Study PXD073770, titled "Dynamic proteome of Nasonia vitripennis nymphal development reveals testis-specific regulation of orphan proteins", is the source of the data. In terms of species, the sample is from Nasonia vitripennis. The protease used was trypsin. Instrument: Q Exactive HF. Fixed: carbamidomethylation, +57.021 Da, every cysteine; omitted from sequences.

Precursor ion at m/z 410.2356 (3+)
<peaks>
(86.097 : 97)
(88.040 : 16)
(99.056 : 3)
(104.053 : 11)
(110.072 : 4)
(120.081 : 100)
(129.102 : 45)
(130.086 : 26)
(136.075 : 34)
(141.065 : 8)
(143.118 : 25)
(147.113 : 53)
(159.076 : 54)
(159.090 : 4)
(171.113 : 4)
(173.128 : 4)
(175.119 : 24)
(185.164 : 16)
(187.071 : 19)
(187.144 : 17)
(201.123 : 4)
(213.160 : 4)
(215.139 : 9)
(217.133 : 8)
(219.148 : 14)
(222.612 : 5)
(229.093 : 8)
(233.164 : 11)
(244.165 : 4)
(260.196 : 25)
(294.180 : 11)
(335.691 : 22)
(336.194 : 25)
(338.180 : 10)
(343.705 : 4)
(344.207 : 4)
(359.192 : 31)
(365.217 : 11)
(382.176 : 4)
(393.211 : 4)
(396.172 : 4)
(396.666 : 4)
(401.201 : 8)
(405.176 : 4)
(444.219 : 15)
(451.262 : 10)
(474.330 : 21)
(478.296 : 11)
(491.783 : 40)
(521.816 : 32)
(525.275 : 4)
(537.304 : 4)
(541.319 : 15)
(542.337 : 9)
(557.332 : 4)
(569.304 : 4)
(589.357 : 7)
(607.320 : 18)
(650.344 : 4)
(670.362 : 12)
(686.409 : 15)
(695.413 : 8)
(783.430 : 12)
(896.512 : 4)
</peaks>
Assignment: DATRVPDTLLK
Match confidence: 99%
PTMs: none
Formula: C53H93N15O18
Matched intensity: 44%
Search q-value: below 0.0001
Source protein: G domain-containing protein (100119416, A0A7M7G4G5)
Location: 269-279
Species: Nasonia vitripennis
Measured neutral mass: 1227.685 Da
Order taken from the database: T3-R4
Assignments: imm. L/I = 86.097, a2 = 159.076, y1 = 147.113, y1-H2O = 129.102, y9++ = 521.816, y1-NH3 = 130.086, y2 = 260.196, y4 = 474.330, b2 = 187.071, y3++ = 187.144, a1 = 88.040, y6 = 686.409, b4 = 444.219, y5 = 589.357, b4++ = 222.612, y6++ = 343.705, b5-H2O = 525.275, y10++ = 557.332